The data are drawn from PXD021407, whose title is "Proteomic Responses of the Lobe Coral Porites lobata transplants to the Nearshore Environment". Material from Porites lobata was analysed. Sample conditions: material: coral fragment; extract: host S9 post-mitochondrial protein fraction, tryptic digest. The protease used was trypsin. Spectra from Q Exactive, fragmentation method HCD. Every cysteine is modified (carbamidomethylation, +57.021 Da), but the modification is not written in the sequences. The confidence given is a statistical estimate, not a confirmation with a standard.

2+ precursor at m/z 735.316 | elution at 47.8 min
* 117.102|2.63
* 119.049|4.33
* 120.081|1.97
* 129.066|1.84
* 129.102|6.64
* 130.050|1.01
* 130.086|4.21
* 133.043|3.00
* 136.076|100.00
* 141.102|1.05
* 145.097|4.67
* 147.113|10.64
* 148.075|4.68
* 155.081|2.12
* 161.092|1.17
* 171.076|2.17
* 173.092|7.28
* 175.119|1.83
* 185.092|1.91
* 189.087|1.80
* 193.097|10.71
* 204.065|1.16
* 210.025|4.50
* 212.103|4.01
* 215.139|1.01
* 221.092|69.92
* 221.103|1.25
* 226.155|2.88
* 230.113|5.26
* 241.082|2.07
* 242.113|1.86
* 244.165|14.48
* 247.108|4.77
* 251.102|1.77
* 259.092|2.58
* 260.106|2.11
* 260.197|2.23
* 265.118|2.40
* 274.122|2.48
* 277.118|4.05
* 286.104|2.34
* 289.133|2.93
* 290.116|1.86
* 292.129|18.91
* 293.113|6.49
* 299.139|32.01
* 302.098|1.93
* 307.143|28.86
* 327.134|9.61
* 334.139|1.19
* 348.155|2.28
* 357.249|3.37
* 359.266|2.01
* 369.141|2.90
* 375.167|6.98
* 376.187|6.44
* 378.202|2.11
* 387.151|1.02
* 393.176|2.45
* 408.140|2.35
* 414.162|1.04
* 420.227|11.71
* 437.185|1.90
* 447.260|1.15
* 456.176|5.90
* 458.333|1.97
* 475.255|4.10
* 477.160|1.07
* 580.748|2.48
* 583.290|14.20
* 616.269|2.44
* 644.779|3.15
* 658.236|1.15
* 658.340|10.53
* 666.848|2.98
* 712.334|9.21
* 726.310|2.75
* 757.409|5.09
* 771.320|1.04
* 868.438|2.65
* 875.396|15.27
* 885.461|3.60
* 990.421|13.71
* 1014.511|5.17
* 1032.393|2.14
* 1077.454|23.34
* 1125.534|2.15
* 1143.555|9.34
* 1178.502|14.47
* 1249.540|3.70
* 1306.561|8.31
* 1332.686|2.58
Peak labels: y1 at 147.113, y2 at 307.143, y3 at 420.227, y4 at 583.290, y5 at 712.334, y6 at 875.396, y7 at 990.421, y8 at 1077.454, y9 at 1178.502, y10 at 1249.540, y11 at 1306.561, b2 at 221.092, b3 at 292.129, b4 at 393.176, y1-18 at 129.102, y1-17 at 130.086, y2-18 at 289.133, y2-17 at 290.116, y9-18^2 at 580.748, y10-18^2 at 616.269, y11-18^2 at 644.779, b3-18 at 274.122, b4-18 at 375.167, b9-18 at 1032.393, a2 at 193.097, precursor-18^2 at 726.310, int. GA at 129.066, int. AT-28 at 145.097, int. AT-18 at 155.081, int. TS-28 at 161.092, int. TS-18 at 171.076, int. AT at 173.092, int. TS at 189.087, int. GAT-18 at 212.103, int. GAT at 230.113, int. YE-28 at 265.118, int. YE at 293.113, int. DYE at 408.140, int. YLC at 437.185, int. YEY at 456.176, imm. C(cam) at 133.043, imm. Y at 136.076
Likeliest peptide: YGATSDYEYLCK
Posterior probability: 0.75
Competing matches: none close
Observed mass: 1468.617 Da